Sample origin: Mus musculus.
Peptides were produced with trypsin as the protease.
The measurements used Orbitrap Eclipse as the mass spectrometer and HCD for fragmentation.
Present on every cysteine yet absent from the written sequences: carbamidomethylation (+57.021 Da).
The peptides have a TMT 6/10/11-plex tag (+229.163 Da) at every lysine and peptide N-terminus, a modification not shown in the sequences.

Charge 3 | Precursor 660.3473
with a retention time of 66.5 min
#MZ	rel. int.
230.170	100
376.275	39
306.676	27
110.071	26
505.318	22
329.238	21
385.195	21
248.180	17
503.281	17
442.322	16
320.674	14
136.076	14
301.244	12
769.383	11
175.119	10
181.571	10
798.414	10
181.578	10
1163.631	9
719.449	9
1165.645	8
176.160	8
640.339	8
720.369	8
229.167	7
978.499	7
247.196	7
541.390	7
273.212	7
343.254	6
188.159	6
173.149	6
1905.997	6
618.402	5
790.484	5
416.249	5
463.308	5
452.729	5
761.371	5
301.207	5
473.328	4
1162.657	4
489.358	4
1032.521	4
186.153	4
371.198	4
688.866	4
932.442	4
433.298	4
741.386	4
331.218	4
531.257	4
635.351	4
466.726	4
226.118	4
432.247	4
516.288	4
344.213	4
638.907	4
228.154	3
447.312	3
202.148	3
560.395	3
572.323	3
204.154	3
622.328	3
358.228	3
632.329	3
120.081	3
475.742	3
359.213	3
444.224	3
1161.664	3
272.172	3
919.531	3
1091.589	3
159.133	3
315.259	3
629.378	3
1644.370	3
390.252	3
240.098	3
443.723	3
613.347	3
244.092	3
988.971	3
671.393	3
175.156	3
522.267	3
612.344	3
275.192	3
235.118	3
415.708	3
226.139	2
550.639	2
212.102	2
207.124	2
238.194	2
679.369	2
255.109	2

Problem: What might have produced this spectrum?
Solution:
* WSHEYQEATIEK (near certain, 99%)

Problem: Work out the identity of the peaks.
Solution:
230.17 whole tag
376.28 y1
110.07 imm H
505.32 y2
385.20 b4++
503.28 b2
320.67 b3++
136.08 imm Y
769.38 b4
719.45 y4
640.34 b3
618.40 y3
790.48 y5
416.25 b1
932.44 b5
741.39 a4
466.73 b5++
622.33 b3-H2O
919.53 y6
612.34 a3
Likely also present: FTQDTQPHYIYSPR (3+, m/z 661.34): y1 175.12, y2 272.17, y4 522.27, y5 635.35, y6 798.41, y8 1032.52